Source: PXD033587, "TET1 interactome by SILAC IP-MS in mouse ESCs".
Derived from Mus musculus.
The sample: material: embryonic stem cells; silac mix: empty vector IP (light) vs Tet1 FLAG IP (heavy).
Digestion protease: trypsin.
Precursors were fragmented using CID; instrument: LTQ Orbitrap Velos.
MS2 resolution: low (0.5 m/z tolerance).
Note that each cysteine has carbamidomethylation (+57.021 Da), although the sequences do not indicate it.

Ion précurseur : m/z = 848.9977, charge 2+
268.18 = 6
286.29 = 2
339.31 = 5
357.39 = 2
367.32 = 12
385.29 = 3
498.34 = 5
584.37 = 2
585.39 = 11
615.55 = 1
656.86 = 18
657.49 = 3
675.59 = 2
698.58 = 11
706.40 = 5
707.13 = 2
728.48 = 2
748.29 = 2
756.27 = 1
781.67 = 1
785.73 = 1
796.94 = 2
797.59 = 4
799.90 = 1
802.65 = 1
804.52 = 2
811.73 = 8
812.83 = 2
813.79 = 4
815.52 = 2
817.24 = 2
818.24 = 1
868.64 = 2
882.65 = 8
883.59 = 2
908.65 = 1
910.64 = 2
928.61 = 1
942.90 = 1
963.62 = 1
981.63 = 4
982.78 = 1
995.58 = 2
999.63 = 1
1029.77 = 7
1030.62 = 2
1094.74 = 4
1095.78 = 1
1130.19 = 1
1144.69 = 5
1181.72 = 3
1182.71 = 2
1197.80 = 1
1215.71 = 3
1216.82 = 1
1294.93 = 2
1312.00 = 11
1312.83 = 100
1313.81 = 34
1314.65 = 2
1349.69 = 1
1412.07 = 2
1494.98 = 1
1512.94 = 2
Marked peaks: 498.34 y4+, 585.39 y5+, 698.58 y6+, 811.73 y7+, 882.65 y8+, 1029.77 y9+, 1144.69 y10+, 1215.71 y11+, 1312.83 y12+, 656.86 y12++, 706.40 y13++, 286.29 b3+, 385.29 b4+, 815.52 b8+, 999.63 b10+, 268.18 b3-H2O+, 367.32 b4-H2O+, 797.59 b8-H2O+, 868.64 b9-H2O+, 981.63 b10-H2O+, 1094.74 b11-H2O+, 1181.72 b12-H2O+, 357.39 a4+, 812.83 y7+ M+1, 883.59 y8+ M+1, 982.78 b10-H2O+ M+1, 1030.62 y9+ M+1, 1095.78 b11-H2O+ M+1, 1182.71 b12-H2O+ M+1, 1216.82 y11+ M+1, 1313.81 y12+ M+1
Candidates, best first:
1) LATVPADFALLSSLLR[Label:13C(6)15N(4)] (confident, 99%)
Modified residues: a heavy SILAC label on R16; Precursor error: +0.6 ppm; Matched intensity: 79%; Protein: Leucine-rich repeat-containing protein 40 (Lrrc40, Q9CRC8); Organism: Mus musculus; Stretches of unproven order: L1-T3, S13-R16